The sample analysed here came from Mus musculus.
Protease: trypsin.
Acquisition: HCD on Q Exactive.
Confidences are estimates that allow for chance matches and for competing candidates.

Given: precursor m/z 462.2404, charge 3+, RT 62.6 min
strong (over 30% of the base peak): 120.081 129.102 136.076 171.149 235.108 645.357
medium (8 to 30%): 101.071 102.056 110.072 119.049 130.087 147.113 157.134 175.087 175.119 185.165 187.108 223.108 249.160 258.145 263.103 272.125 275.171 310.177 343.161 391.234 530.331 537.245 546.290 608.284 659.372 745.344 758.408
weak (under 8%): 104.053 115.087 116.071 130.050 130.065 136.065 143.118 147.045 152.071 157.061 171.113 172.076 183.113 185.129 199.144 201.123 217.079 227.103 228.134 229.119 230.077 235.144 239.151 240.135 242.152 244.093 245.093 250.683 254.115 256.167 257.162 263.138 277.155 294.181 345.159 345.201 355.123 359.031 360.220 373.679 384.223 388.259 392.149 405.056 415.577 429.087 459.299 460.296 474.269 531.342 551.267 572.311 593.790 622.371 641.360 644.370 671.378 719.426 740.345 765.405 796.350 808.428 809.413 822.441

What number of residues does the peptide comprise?
12 residues long.

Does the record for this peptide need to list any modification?
Yes, as follows: carbamidomethylation on C9.

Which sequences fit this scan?
VVIDNVHGC[Carbamidomethyl]PFK, probability 0.99

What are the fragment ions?
147.113 → y1+
294.181 → y2+
391.234 → y3+
551.267 → y4+
608.284 → y5+
745.344 → y6+
537.245 → y9++
593.790 → y10++
199.144 → b2+
129.102 → y1-H2O+
130.087 → y1-NH3+
277.155 → y2-NH3+
171.149 → a2+
343.161 → int(IDN)
110.072 → imm(H)
120.081 → imm(F)

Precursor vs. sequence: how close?
The theoretical value, m/z 462.2396, yields a relative error of +1.8 ppm.

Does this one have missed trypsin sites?
Missed sites: 0.